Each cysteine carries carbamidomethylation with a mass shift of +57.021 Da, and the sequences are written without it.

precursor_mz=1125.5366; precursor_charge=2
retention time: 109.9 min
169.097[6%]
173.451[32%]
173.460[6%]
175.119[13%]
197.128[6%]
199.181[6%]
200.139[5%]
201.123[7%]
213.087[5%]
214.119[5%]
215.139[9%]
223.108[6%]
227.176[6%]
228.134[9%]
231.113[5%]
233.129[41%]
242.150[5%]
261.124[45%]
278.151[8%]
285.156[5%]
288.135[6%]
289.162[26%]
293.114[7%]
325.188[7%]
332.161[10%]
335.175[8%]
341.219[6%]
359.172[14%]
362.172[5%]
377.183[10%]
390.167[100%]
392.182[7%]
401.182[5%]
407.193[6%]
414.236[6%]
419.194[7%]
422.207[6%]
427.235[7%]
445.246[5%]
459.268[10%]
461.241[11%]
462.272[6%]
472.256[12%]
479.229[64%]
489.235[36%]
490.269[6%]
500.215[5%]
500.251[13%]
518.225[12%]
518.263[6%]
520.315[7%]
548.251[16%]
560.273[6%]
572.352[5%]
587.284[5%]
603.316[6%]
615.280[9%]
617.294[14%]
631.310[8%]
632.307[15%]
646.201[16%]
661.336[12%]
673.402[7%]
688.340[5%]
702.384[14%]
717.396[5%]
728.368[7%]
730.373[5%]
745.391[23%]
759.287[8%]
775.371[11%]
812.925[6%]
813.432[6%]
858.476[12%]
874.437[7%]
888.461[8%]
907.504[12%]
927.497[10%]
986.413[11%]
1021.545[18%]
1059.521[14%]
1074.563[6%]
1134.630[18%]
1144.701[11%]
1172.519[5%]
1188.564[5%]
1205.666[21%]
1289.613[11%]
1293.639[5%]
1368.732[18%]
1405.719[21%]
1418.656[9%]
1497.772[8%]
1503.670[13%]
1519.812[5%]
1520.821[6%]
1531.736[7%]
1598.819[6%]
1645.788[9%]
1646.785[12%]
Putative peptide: TASYNDTEYALNSFTLGGGIR
Confidence: 90%
Modified residues: none; Mass error: -0.6 ppm; Intensity explained: 12%; Backbone bonds with an ion: 11 of 20; From protein: Outer membrane protein transport protein, Ompp1/FadL/TodX family (HMPREF0397_0080, D5RA45); Species: Fusobacterium nucleatum; Neutral mass: 2249.059 Da; Residues whose order the peaks leave open: T1-D6, S13-F14, G17-I20
Ion assignments: y1 175.119 | y5 459.268 | y6 572.352 | y7 673.402 | y9 907.504 | y10 1021.545 | y11 1134.630 | y12 1205.666 | y13 1368.732 | y14 1497.772 | y15 1598.819
Looks chimeric with: AGFTLINLETEGQVSGNLDNR (2+), giving y2 289.162 | b4 377.183 | b5 490.269 | y6 688.340 | b7 717.396 | y7 775.371 | y8 874.437 | y10 1059.521 | y11 1188.564 | y12 1289.613 | y13 1418.656 | y14 1531.736 | y15 1645.788

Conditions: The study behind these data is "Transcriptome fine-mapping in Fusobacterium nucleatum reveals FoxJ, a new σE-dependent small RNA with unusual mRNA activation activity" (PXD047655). The sample comes from Fusobacterium nucleatum subsp. nucleatum ATCC 23726. Conditions of this sample: strain: ATCC 23726; material: cells; genome: NZ_CP028109.1. Enzymatic digestion was performed using trypsin. The fragmentation method was HCD, and the measurements were made on Orbitrap Fusion.